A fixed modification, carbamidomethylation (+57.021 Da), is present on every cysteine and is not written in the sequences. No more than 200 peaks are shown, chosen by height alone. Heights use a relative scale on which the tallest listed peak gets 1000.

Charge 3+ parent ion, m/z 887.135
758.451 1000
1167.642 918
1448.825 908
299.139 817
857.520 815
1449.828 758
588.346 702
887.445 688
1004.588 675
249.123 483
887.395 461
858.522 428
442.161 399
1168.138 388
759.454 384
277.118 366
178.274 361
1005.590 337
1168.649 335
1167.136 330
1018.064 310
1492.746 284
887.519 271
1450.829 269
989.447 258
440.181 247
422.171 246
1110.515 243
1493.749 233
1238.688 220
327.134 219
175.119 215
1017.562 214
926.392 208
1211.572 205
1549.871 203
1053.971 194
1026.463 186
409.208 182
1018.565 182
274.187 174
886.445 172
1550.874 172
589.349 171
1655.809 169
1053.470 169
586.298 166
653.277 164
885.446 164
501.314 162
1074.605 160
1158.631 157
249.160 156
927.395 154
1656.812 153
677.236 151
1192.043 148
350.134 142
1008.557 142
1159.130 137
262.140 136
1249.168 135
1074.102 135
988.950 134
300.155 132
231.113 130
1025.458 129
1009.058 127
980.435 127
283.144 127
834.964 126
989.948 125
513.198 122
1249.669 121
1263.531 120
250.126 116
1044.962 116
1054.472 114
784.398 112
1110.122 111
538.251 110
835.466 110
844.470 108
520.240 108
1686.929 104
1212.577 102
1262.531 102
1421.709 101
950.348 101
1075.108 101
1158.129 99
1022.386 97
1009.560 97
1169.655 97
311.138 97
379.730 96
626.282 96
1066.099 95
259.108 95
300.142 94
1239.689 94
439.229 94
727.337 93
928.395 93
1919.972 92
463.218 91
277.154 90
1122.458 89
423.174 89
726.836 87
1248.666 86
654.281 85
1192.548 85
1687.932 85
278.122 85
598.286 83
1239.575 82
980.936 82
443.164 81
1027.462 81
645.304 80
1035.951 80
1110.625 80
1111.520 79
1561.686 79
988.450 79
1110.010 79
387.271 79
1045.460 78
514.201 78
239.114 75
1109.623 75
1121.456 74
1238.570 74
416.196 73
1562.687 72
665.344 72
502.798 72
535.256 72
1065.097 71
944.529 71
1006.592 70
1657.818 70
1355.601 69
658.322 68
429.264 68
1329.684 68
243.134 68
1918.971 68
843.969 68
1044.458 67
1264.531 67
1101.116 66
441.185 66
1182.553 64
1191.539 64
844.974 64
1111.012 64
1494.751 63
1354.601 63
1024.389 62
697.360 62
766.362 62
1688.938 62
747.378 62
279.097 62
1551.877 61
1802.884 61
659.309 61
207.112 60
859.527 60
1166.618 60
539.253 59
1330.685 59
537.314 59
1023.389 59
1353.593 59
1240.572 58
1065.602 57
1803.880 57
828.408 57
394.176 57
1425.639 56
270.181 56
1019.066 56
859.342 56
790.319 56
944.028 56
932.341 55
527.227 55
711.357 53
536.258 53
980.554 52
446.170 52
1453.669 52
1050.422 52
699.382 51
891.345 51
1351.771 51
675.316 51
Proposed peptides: {"YYDALFSIHTPLAYFVK[Acetyl]SNLVR": "high"}
Formula: C128H187N29O33
Calculated mass: 2658.3846 Da
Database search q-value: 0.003
Source protein: DNA replication regulator SLD3 (SLD3, P53135)
Protein's organism: Saccharomyces cerevisiae
Neutral mass: 2658.383 Da
Stretches of unproven order: S7-I8
Annotated peaks: 175.119 y1, 239.114 internal HT, 270.181 internal VK[Acetyl], 274.187 y2, 279.097 internal YD, 283.144 internal YF-CO, 299.139 a2, 300.142 a2 isotope, 300.155 internal DAL, 311.138 internal YF, 327.134 b2, 350.134 internal YDA, 379.730 y6 2+, 387.271 y3, 429.264 y7 2+, 439.229 internal SIHT, 442.161 b3, 443.164 b3 isotope, 463.218 internal YDAL, 501.314 y4, 502.798 y8 2+, 513.198 b4, 514.201 b4 isotope, 588.346 y5, 589.349 y5 isotope, 598.286 a5, 626.282 b5, 711.357 b12 2+, 758.451 y6, 759.454 y6 isotope, 828.408 b14 2+, 834.964 y14-H2O 2+, 835.466 y14-H2O 2+ isotope, 843.969 y14 2+, 844.470 y14 2+ isotope, 844.974 y14 2+ 2nd isotope, 857.520 y7, 858.522 y7 isotope, 859.527 y7 2nd isotope, 944.028 y16 2+, 944.529 y16 2+ isotope, 1004.588 y8, 1005.590 y8 isotope, 1006.592 y8 2nd isotope, 1008.557 y17-H2O 2+, 1009.058 y17-H2O 2+ isotope, 1009.560 y17-H2O 2+ 2nd isotope, 1017.562 y17 2+, 1018.064 y17 2+ isotope, 1018.565 y17 2+ 2nd isotope, 1019.066 y17 2+ 3rd isotope, 1065.097 y18-H2O 2+, 1065.602 y18-H2O 2+ isotope, 1066.099 y18-H2O 2+ 2nd isotope, 1074.102 y18 2+, 1074.605 y18 2+ isotope, 1075.108 y18 2+ 2nd isotope, 1101.116 y19-NH3 2+, 1109.623 y19 2+, 1110.122 y19 2+ isotope, 1110.515 b9, 1110.625 y19 2+ 2nd isotope, 1111.520 b9 isotope, 1158.129 y20-H2O 2+, 1158.631 y20-NH3 2+, 1159.130 y20-NH3 2+ isotope, 1167.136 y20 2+, 1167.642 y9, 1168.649 y9 isotope, 1169.655 y9 2nd isotope, 1211.572 b10, 1212.577 b10 isotope, 1238.688 y10, 1239.689 y10 isotope, 1248.666 y21 2+, 1249.168 y21 2+ isotope, 1249.669 y21 2+ 2nd isotope, 1351.771 y11, 1421.709 b12, 1448.825 y12, 1449.828 y12 isotope, 1450.829 y12 2nd isotope, 1492.746 b13, 1493.749 b13 isotope, 1494.751 b13 2nd isotope, 1549.871 y13, 1550.874 y13 isotope, 1551.877 y13 2nd isotope, 1655.809 b14, 1656.812 b14 isotope, 1657.818 b14 2nd isotope, 1686.929 y14, 1687.932 y14 isotope, 1688.938 y14 2nd isotope, 1802.884 b15, 1803.880 b15 isotope

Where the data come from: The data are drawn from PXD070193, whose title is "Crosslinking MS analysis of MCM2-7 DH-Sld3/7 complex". organism=Saccharomyces cerevisiae. Conditions of this sample: run type: fraction series; material: purified MCM2-7 double hexamer-Sld3/Sld7 protein complex; treatment: BS3 crosslinking; dose: 5 mM BS3; extract: tryptic peptides, size exclusion enriched crosslinked peptides; fraction: SEC fraction 8. For digestion, trypsin was used. Instrument | Orbitrap Fusion Lumos.